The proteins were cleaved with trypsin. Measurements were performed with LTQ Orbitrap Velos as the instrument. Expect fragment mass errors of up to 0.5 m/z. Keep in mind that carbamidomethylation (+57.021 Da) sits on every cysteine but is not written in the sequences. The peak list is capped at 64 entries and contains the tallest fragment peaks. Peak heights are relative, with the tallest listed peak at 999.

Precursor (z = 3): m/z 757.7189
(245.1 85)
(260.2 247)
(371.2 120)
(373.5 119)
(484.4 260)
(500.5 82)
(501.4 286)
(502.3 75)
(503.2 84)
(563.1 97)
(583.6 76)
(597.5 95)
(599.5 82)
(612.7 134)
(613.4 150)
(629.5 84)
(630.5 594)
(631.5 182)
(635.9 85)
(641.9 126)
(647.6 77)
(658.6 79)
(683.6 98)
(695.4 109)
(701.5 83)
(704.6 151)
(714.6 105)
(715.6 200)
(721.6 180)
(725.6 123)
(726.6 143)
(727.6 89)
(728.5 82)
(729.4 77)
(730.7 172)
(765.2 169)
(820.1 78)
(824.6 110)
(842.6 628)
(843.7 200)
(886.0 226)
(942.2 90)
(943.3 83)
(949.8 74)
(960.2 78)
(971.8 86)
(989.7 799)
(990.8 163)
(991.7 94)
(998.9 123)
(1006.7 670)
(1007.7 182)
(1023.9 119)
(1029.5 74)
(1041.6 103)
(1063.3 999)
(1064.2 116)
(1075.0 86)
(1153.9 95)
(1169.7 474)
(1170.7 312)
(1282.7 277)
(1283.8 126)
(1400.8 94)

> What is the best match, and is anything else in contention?
KLEEDFDEYIM(ox)VIEQIIK, probability 99%

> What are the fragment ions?
y2 at 260.2, b3 at 371.2, y3 at 373.5, y4-17 at 484.4, b4 at 500.5, y4 at 501.4, y4 isotope at 502.3, y5-17 at 613.4, y5 at 630.5, y5 isotope at 631.5, b10^2 at 641.9, b11^2 at 715.6, y6-18 at 725.6, y6-17 at 726.6, b12^2 at 765.2, y13-18^2 at 820.1, y7-18 at 824.6, y7 at 842.6, y7 isotope at 843.7, b14^2 at 886.0, y15-18^2 at 942.2, b15^2 at 949.8, y8 at 989.7, y8 isotope at 990.8, b16^2 or b8 at 1006.7, b17^2 at 1063.3, b9 at 1169.7, b9 isotope at 1170.7, b10 at 1282.7, b10 isotope at 1283.8

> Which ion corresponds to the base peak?
The signal at m/z 1063.3 corresponds to b17^2, namely the first 17 residues (KLEEDFDEYIMVIEQII), charge 2+.

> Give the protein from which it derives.
Complement C3 (JEQ12_016412, A0A836AC75), residues 1526 to 1543; the same sequence is also encoded elsewhere (other genes: 2).